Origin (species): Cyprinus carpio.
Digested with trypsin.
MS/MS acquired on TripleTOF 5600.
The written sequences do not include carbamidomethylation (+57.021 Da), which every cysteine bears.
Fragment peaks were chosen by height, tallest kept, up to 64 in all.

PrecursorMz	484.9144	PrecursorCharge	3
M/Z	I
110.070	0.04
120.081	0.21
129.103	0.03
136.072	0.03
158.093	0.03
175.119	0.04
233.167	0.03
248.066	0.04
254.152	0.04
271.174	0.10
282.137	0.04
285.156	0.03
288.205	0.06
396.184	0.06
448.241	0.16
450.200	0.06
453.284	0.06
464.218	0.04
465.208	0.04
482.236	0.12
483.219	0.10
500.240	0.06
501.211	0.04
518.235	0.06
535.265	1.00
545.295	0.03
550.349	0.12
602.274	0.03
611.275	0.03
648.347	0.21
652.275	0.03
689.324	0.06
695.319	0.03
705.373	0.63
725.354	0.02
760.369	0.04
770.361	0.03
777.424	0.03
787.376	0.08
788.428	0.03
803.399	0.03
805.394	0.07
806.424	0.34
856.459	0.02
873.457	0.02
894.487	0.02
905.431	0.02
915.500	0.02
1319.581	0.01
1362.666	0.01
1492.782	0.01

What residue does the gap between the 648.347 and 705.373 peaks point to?
That is a gap of 57.026, so it matches glycine (G) (residue mass 57.021).

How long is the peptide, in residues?
Its length is 13 residues.

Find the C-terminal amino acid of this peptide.
R, arginine.

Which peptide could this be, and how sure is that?
QGLNSFTGISCIR
Certainty: confident

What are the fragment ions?
175.119 y1, 288.205 y2, 448.241 y3, 535.265 y4, 648.347 y5, 705.373 y6, 806.424 y7, 500.240 b5, 805.394 b8, 518.235 y4-NH3, 396.184 b4-NH3, 482.236 b5-H2O, 483.219 b5-NH3, 787.376 b8-H2O, 158.093 a2, 271.174 a3, 285.156 GLN internal, 450.200 NSFT internal, 120.081 Imm-F

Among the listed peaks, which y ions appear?
y1, y2, y3, y4, y5, y6 and y7.

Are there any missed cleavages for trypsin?
Missed cleavages: none.

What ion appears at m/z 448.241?
You are looking at y3 at m/z 448.241, which corresponds to the last 3 residues (CIR), charge 1+.

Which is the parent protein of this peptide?
Metalloendopeptidase (A0A8C1IPB2), residues 214 to 226 (not unique: other genes encoding it, 3).